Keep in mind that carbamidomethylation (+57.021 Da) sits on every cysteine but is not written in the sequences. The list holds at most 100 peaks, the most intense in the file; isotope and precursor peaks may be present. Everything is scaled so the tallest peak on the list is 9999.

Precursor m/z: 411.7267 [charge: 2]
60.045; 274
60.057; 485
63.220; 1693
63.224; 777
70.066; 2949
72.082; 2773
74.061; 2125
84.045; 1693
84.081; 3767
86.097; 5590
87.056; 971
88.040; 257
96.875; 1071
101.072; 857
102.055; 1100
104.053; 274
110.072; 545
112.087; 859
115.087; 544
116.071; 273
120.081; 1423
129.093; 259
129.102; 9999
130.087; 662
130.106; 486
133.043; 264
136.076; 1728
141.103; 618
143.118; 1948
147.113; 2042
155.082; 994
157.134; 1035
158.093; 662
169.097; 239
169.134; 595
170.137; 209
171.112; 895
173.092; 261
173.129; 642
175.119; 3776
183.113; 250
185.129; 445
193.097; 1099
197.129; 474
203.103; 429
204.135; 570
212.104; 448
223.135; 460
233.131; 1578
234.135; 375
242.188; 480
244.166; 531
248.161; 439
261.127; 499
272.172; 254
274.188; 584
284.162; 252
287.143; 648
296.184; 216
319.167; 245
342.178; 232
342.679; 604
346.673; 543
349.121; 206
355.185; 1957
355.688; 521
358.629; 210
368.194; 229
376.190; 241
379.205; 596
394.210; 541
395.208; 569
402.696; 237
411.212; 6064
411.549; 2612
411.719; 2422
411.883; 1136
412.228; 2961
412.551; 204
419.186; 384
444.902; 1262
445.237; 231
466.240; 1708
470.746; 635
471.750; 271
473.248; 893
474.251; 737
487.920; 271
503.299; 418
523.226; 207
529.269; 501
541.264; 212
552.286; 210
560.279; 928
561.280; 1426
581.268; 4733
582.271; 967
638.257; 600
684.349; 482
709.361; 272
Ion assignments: [(86.10, "imm L/I"), (581.27, "y5"), (175.12, "y1"), (84.08, "imm K-NH3"), (355.19, "y6 2+"), (136.08, "imm Y"), (466.24, "y4"), (582.27, "y5 isotope"), (112.09, "imm R-NH3"), (158.09, "y1-NH3"), (395.21, "y3"), (346.67, "y6-NH3 2+"), (355.69, "y6 2+ isotope"), (242.19, "b2"), (709.36, "y6"), (88.04, "imm D")]
Leading candidate: LKDAGYR 0.95
Modified residues: none | Calculated monoisotopic mass: 821.4396 Da | Error: -0.9 ppm | Explained intensity: 26% | Backbone bonds with an ion: 5 of 6 | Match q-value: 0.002 | Neutral mass: 821.439 Da

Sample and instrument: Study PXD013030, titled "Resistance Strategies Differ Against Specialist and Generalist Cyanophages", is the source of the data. Experimental condition: organism: Synechococcus; treatment: cyanophage infection. The proteins were cleaved with trypsin. Fragmentation by HCD; spectra measured on Q Exactive.